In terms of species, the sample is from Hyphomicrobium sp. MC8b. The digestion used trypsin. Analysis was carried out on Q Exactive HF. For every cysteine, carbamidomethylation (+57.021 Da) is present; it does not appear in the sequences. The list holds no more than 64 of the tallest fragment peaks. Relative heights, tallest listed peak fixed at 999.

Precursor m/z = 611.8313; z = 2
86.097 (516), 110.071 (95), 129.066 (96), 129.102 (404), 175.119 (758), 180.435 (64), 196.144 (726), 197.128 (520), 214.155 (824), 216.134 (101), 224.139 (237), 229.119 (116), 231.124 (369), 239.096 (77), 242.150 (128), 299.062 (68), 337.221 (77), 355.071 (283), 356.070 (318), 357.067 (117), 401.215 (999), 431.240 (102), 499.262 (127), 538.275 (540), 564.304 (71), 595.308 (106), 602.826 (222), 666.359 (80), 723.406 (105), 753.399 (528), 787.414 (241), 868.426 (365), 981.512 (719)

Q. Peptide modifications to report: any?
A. No, nothing to report.

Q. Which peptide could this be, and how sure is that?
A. QILDSKHPER
ID confidence: high

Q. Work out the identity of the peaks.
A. imm(L/I) = 86.097 | imm(H) = 110.071 | y(1) = 175.119 | a(2) = 214.155 | int(SK) = 216.134 | b(2)-H2O = 224.139 | int(LD) = 229.119 | b(2) = 242.150 | b(3)-H2O = 337.221 | y(3) = 401.215 | y(4) = 538.275 | parent-H2O^2+ = 602.826 | y(6) = 753.399 | y(7) = 868.426 | y(8) = 981.512

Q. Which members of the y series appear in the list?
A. y1, y3, y4, y6, y7 and y8.